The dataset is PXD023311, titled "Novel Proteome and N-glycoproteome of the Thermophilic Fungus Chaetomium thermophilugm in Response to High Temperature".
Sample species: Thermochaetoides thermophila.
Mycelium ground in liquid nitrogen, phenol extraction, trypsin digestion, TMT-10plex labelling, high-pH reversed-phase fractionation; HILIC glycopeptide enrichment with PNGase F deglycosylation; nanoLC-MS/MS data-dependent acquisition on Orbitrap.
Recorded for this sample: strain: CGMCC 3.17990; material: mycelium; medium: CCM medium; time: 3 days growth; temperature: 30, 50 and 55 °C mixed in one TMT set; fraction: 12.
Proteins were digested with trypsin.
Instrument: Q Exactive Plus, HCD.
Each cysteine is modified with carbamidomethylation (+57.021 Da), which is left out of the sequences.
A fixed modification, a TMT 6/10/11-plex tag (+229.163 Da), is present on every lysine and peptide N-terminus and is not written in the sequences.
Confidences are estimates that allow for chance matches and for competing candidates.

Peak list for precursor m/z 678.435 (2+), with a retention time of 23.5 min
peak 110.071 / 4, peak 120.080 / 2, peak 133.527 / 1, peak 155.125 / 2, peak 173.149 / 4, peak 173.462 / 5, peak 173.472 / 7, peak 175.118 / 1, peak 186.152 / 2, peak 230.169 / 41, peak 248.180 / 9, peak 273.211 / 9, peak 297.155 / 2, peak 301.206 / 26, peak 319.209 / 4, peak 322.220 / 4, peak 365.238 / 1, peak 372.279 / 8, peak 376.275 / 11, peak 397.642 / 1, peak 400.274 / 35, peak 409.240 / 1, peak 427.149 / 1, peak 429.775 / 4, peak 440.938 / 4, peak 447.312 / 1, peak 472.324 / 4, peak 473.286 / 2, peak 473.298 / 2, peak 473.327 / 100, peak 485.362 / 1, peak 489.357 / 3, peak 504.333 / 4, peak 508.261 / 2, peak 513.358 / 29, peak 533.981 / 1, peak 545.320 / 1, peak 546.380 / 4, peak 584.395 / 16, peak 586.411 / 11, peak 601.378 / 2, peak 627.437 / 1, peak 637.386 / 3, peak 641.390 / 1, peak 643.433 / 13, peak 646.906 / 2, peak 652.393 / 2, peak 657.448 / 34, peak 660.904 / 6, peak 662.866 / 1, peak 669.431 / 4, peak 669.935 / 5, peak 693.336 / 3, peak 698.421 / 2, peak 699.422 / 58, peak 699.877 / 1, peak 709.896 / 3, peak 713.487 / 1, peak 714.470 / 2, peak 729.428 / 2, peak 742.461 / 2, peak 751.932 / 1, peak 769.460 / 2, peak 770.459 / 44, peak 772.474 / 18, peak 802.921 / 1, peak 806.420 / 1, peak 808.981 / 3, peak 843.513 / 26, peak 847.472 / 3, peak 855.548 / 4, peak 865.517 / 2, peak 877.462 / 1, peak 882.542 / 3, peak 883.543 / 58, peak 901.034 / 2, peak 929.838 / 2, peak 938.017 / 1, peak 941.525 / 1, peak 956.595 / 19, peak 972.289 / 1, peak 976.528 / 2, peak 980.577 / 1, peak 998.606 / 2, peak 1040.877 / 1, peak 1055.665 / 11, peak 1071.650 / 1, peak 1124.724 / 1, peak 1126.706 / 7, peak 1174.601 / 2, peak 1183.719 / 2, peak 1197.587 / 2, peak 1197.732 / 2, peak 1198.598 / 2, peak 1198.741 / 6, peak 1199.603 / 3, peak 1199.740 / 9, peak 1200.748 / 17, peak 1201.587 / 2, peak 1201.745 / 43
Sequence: AVLADALPK 99%
Modifications: only the fixed ones
Formula: C57[13C]8H112N12[15N]2O16
Intensity explained: 68%
Bonds covered: 8 of 8
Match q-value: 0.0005
Assigned peaks:
m/z 376.275: y1
m/z 473.327: y2
m/z 586.411: y3
m/z 657.448: y4
m/z 772.474: y5
m/z 843.513: y6
m/z 956.595: y7
m/z 1055.665: y8
m/z 301.206: b1
m/z 400.274: b2
m/z 513.358: b3
m/z 584.395: b4
m/z 699.422: b5
m/z 770.459: b6
m/z 883.543: b7
m/z 273.211: a1
m/z 372.279: a2
m/z 485.362: a3
m/z 742.461: a6
m/z 855.548: a7
m/z 669.431: parent-H2O++
m/z 230.169: cleaved tag
m/z 669.935: parent-H2O++ iso1
Probably co-isolated: YDGQIAVFGR, 2+, precursor 677.87. Ions: y1 175.118, b2 508.261, b4 693.336, b5 806.420, y8 847.472, b6 877.462, b7 976.528